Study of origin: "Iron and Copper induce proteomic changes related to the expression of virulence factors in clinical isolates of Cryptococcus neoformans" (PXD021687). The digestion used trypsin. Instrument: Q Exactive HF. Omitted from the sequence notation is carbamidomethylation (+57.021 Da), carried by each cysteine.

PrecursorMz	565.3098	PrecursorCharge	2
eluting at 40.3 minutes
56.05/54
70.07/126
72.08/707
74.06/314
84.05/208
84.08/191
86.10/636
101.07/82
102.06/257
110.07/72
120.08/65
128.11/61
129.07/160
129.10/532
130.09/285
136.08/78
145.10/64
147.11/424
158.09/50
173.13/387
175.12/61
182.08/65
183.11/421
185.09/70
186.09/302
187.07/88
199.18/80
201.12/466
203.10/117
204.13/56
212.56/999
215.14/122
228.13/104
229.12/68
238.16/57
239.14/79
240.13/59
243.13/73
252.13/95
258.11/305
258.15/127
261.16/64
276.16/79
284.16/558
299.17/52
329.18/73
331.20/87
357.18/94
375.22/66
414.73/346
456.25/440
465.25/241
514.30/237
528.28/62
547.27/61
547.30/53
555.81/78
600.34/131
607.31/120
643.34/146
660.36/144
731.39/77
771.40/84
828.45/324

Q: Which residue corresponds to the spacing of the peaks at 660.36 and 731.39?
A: The peaks are 71.03 apart, matching alanine (A) with residue mass 71.04.

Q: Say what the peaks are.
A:
mz,ion
147.11,y1 +K
331.20,y3 +SP
547.27,y5 +SE
660.36,y6 +L
731.39,y7 +A
828.45,y8 +P
414.73,y8^2
465.25,y9^2 +T
201.12,b2 +VT
129.10,y1-H2O
130.09,y1-NH3
456.25,y9-H2O^2
183.11,b2-H2O
284.16,b3-H2O
173.13,a2
185.09,internal SP
203.10,internal TT
70.07,immonium P
72.08,immonium V
74.06,immonium T
84.05,immonium E-H2O
84.08,immonium K-NH3
86.10,immonium L/I
102.06,immonium E

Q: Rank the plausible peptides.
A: VTTPALSESPK, probability 0.99